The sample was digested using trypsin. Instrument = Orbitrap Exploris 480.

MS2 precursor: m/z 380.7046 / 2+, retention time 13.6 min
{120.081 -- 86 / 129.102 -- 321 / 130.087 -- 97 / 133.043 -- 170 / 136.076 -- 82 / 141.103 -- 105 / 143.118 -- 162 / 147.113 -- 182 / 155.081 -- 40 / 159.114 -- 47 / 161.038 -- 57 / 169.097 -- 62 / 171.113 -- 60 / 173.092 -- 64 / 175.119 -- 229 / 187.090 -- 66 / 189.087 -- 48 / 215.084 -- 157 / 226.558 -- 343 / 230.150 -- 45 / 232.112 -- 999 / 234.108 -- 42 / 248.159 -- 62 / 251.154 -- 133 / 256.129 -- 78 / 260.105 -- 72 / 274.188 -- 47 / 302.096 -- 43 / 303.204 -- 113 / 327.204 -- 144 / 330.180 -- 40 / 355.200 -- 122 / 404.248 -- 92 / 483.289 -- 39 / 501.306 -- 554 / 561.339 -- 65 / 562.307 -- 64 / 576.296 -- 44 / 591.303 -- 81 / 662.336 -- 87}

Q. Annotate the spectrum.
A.
* 147.113 = y1
* 303.204 = y3
* 404.248 = y4
* 501.306 = y5
* 251.154 = y5 2+
* 260.105 = b2
* 129.102 = y1-H2O
* 130.087 = y1-NH3
* 483.289 = y5-H2O
* 133.043 = a1
* 232.112 = a2
* 256.129 = internal-PTG
* 355.200 = internal-VPTG

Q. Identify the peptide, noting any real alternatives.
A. C[Carbamidomethyl]VPTGVK, fairly high

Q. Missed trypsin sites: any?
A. No.